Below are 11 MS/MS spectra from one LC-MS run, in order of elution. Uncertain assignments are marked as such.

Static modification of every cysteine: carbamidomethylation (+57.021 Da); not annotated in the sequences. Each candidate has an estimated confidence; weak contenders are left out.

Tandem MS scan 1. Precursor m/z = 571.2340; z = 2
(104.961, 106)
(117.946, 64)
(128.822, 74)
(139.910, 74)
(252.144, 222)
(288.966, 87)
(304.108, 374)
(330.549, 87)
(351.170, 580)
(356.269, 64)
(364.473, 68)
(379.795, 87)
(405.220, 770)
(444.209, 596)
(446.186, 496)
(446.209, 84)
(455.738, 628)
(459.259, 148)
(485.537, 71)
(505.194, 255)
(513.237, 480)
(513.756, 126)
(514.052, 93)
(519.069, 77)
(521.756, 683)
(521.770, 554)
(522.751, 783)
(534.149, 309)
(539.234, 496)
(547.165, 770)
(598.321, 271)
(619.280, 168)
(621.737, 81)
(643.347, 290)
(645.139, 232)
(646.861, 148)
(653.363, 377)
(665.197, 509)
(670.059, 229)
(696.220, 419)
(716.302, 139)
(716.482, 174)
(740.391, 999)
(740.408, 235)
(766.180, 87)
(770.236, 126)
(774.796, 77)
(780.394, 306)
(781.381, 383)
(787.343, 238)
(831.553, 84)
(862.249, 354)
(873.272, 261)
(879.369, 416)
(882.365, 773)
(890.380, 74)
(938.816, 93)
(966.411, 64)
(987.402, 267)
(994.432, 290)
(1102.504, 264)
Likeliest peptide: M(ox)SS(ph)PPSSPQK (possible); M(ox)S(ph)SPPSSPQK (unlikely)
From protein: Fibronectin type-III domain-containing protein 3A (FNDC3A, Q9Y2H6)
Peak labels (top candidate):
405.220  y8-H3PO4++
459.259  y4
539.234  parent-CH4SO++
643.347  y6
665.197  b6-H2O
740.391  y7
770.236  b7
890.380  y8-NH3
994.432  y9

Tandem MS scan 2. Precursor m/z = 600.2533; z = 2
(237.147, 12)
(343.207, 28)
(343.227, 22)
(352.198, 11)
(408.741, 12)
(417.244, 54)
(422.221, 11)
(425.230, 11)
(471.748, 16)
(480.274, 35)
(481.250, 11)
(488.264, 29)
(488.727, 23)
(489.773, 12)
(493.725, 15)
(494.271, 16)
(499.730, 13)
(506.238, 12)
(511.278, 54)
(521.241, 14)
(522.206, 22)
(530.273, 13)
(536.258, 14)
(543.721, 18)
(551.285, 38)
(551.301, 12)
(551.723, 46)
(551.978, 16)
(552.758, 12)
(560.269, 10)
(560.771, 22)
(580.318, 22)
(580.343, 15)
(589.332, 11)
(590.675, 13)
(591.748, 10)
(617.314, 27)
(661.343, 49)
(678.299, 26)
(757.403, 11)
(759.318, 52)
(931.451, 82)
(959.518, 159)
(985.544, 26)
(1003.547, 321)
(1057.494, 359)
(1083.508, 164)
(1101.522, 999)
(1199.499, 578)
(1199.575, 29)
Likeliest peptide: TS(ph)PRPAS(ph)PAR (likely); T(ph)SPRPAS(ph)PAR (unlikely)
From protein: Histone-lysine N-methyltransferase SETD1A (SETD1A, O15047)
Peak labels (top candidate):
343.207  y3
417.244  y8-H3PO4++
522.206  b4
580.318  y6-H3PO4
591.748  parent-NH3++
678.299  y6
759.318  b7-H3PO4
931.451  y8
1199.499  parent

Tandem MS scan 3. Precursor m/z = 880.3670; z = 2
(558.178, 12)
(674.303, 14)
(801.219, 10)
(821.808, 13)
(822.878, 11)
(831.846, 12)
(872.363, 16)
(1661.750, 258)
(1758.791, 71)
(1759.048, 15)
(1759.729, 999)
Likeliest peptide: SQVSEEEGKEVES(ph)DK (possible); SQVS(ph)EEEGKEVESDK (unlikely)
Peak labels (top candidate):
558.178  y4
674.303  y12-H3PO4++
1759.729  parent

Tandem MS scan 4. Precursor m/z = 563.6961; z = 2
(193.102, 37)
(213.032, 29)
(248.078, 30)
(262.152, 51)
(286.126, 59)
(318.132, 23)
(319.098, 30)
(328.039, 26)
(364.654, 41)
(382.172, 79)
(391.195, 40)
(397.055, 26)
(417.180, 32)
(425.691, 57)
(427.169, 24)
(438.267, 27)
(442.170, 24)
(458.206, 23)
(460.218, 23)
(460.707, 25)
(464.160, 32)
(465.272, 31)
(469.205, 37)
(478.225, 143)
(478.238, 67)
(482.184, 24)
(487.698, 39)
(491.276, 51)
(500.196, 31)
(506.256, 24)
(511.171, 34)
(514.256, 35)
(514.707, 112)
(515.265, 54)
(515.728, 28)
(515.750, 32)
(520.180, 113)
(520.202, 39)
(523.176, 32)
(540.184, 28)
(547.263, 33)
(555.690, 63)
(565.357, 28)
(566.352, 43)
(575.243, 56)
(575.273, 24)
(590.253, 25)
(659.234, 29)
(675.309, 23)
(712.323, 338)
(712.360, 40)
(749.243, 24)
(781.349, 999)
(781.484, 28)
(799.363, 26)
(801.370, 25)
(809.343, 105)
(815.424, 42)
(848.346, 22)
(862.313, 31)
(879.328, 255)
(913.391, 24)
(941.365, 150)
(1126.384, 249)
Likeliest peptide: SCS(ph)FSSESR (confident)
Explained intensity: 60%; Backbone bonds with an ion: 6 of 8; From protein: DENN domain-containing protein 4C (DENND4C, Q5VZ89); Residues the ladder does not order: F4-S5, S8-R9
Peak labels:
262.152  y2
328.039  int(CS(ph))
391.195  y3
397.055  b3-H2O
460.218  y4-H2O
464.160  b4-H3PO4
478.225  y4
511.171  y8-H2O++
514.707  parent-H3PO4++
520.180  y8++
712.323  y6
781.349  y7-H3PO4
862.313  y7-NH3
879.328  y7
941.365  y8-H3PO4
1126.384  parent

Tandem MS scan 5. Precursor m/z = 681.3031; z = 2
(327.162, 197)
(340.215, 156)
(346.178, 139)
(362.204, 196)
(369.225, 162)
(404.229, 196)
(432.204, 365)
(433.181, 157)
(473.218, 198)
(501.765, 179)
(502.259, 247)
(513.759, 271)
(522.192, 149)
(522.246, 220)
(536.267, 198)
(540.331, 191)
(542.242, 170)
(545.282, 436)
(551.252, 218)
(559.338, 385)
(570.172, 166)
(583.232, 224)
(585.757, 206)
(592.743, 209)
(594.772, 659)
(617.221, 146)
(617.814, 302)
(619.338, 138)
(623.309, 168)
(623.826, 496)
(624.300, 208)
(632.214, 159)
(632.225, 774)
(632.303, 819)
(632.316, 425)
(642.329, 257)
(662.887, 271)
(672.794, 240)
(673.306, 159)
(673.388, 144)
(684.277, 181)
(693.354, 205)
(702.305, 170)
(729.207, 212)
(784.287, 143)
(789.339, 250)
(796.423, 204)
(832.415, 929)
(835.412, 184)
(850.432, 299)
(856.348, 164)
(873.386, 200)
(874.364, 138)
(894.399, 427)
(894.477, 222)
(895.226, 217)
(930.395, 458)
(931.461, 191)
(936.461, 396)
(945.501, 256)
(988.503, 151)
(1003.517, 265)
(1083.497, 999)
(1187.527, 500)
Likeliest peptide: SSSGLGS(ph)SGSLSQK (possible); SSSGLGSS(ph)GSLSQK (possible)
From protein: Mediator of RNA polymerase II transcription subunit 1 (MED1, Q15648)
Peak labels (top candidate):
362.204  y3
432.204  b5
501.765  y11-H3PO4++
522.246  y10++
542.242  y11-NH3++
545.282  y12-H3PO4++
585.757  y12-NH3++
619.338  y6
632.316  parent-H3PO4++
672.794  parent-NH3++
702.305  b9-H3PO4
789.339  b10-H3PO4
832.415  y9-H3PO4
856.348  y8-NH3
873.386  y8
930.395  y9
945.501  y10-H3PO4
1187.527  y12

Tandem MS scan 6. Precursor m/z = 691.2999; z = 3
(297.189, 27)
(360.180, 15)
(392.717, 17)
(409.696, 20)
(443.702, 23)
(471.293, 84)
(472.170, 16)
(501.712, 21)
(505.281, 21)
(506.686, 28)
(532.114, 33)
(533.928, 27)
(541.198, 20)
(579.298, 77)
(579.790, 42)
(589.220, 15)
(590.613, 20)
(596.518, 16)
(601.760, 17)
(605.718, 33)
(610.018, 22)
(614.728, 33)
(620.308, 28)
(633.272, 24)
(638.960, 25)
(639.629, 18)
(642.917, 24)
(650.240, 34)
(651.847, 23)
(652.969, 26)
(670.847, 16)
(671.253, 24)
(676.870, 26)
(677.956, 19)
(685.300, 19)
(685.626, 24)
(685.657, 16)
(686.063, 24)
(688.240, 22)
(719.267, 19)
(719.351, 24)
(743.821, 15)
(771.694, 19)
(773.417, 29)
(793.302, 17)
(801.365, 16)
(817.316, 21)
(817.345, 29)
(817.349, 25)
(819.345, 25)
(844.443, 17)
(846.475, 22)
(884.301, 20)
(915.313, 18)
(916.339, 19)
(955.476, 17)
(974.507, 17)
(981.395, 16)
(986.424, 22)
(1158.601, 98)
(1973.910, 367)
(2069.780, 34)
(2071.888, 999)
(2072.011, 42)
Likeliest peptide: S(ph)RSSHS(ph)LPSEASSQPQVK (unlikely); S(ph)RSS(ph)HSLPSEASSQPQVK (unlikely); S(ph)RS(ph)SHSLPSEASSQPQVK (unlikely); SRSS(ph)HS(ph)LPSEASSQPQVK (unlikely)
Peak labels (top candidate):
471.293  y4
506.686  b8++
541.198  b9-H2O++
579.298  y11++
605.718  b10-H2O++
614.728  b10++
650.240  b11++
685.300  parent-H2O+++
685.626  parent-NH3+++
773.417  y7
817.345  b7-H3PO4
844.443  y8
915.313  b7
955.476  y9-H2O
2071.888  parent

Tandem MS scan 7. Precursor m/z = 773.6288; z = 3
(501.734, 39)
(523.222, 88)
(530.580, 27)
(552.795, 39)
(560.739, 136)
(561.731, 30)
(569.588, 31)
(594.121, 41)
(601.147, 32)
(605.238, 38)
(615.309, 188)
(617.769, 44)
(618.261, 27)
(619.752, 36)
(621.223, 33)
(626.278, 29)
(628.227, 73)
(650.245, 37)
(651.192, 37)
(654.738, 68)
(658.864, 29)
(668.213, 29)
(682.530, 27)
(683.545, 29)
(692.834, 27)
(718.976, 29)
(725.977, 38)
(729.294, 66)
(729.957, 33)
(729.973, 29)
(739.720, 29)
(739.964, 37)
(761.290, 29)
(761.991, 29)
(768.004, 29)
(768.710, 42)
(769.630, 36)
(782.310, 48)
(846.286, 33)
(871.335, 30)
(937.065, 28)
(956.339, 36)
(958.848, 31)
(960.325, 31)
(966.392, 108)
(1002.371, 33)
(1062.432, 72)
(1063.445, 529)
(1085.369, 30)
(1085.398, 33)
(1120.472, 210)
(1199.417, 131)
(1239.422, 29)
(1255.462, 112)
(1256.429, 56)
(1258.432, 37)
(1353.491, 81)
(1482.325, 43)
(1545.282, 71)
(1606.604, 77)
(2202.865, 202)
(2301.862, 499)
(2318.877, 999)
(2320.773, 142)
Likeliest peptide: T(ph)EARSSDEENGPPSS(ph)PDLDR (possible); TEARSS(ph)DEENGPPSS(ph)PDLDR (unlikely); TEARS(ph)SDEENGPPSS(ph)PDLDR (unlikely)
From protein: Proline-rich AKT1 substrate 1 (AKT1S1, Q96B36)
Peak labels (top candidate):
523.222  y9-H2O++
560.739  y10++
615.309  y5
617.769  y11++
782.310  y6
956.339  b8
958.848  b17++
966.392  y8
1063.445  y9
1085.369  b9
1120.472  y10
1199.417  b10
1239.422  b11-NH3
1256.429  b11
1353.491  b12
1606.604  b15-H3PO4
2318.877  parent

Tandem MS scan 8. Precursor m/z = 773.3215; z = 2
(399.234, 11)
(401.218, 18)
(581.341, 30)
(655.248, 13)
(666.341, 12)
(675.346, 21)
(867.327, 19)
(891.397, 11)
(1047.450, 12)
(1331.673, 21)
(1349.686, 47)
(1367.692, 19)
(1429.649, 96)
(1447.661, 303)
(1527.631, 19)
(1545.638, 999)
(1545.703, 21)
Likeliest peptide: RLEIS(ph)PDSS(ph)PER (likely); RLEIS(ph)PDS(ph)SPER (unlikely)
From protein: Plakophilin-2 (PKP2, Q99959)
Peak labels (top candidate):
399.234  b3
401.218  y3
581.341  b5-H3PO4
655.248  y5
867.327  y7
891.397  b7
1047.450  b9-H3PO4
1545.638  parent

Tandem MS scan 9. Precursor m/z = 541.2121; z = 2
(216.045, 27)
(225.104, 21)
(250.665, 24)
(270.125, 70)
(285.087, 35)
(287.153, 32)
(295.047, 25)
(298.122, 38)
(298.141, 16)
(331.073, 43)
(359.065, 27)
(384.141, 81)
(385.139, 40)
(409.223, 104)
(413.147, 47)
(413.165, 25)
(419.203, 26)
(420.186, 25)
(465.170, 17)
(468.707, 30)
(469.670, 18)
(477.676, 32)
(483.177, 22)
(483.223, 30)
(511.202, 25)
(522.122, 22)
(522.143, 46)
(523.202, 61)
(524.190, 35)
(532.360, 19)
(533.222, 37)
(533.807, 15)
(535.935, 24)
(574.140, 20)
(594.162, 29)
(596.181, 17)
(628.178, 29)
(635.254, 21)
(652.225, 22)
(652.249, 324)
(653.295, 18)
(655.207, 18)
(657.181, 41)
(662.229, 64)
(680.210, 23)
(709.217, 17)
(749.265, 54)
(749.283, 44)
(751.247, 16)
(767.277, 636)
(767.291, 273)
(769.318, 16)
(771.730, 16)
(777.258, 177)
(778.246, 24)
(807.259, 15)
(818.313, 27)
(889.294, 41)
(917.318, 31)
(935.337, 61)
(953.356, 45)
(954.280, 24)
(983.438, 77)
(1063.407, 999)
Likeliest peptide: QWDY(ph)YAR (probable)
Explained intensity: 34%; Backbone bonds with an ion: 4 of 6; From protein: Pre-mRNA 3'-end-processing factor FIP1 (FIP1L1, Q6UN15); Residues the ladder does not order: Y5-R7
Peak labels:
287.153  a2
298.122  b2-NH3
384.141  y5++
409.223  y3
413.147  b3-NH3
652.249  y4
749.265  y5-H2O
767.277  y5
889.294  b6-H2O
935.337  y6-H2O
953.356  y6

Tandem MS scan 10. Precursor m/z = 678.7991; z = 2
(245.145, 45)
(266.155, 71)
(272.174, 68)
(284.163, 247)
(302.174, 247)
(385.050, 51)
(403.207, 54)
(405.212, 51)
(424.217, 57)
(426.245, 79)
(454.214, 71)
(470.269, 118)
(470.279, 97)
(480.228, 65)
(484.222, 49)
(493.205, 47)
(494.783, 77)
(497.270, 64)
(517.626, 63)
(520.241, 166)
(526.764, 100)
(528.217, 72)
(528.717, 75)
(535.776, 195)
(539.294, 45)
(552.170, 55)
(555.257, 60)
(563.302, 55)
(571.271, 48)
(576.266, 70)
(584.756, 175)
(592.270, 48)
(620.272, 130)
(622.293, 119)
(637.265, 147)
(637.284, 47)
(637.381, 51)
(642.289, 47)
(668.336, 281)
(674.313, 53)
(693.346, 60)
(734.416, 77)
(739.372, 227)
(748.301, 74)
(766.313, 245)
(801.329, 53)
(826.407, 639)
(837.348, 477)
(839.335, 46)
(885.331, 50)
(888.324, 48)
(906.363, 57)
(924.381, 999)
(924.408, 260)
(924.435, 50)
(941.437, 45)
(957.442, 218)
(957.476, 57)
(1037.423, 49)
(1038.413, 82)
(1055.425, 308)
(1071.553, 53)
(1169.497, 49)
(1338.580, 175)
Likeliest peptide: TSLMSAES(ph)PTPR (likely); TSLMSAESPT(ph)PR (unlikely)
From protein: Presenilin-2 (PSEN2, P49810)
Peak labels (top candidate):
272.174  y2
284.163  b3-H2O
302.174  b3
470.269  y4
520.241  b5
528.217  y9++
528.717  y9++ M+1
535.776  y10-H3PO4++
539.294  y5-H3PO4
584.756  y10++
637.265  y5
668.336  y6-H3PO4
739.372  y7-H3PO4
748.301  y6-H2O
766.313  y6
826.407  y8-H3PO4
837.348  y7
906.363  y8-H2O
924.381  y8
957.442  y9-H3PO4
1037.423  y9-H2O
1038.413  y9-NH3
1055.425  y9

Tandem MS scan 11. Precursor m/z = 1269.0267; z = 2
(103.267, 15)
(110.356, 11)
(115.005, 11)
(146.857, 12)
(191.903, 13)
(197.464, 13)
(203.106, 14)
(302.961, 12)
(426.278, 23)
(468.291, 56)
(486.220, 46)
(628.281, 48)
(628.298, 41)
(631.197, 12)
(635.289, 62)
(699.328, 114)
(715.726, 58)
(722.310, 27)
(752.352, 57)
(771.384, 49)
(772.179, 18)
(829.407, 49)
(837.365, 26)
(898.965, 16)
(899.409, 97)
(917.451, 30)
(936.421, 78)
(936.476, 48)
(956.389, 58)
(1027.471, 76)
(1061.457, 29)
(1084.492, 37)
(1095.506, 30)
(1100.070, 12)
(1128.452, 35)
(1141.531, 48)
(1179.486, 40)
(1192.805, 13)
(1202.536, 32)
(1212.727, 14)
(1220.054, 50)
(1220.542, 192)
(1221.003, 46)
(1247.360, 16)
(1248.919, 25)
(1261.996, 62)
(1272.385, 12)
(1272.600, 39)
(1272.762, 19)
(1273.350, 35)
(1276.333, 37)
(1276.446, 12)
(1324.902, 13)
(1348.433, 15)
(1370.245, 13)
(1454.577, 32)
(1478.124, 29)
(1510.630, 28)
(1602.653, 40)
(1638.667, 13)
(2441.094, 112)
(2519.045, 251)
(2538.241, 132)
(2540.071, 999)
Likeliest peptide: NLEEAAAAEQGGGCDQVDSS(ph)PVPR (confident)
Explained intensity: 23%; Backbone bonds with an ion: 13 of 23; From protein: Inner nuclear membrane protein Man1 (LEMD3, Q9Y2U8); Residues the ladder does not order: N1-E4, A8-E9, G13-C14, D15-Q16, P21-R24
Peak labels:
468.291  y4
486.220  b4
628.298  b6
635.289  y5
699.328  b7
722.310  y6
752.352  b8-H2O
837.365  y7
899.409  b9
936.421  y8
1027.471  b10
1084.492  b11
1141.531  b12
1179.486  y10
1220.054  parent-H3PO4++
1638.667  y15

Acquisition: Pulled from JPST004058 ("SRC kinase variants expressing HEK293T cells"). Taxonomy: Homo sapiens. Lysate digested with EasyPep Mini kit; phosphopeptides enriched with High-Select TiO2 kit; LC-MS/MS. Protease: trypsin.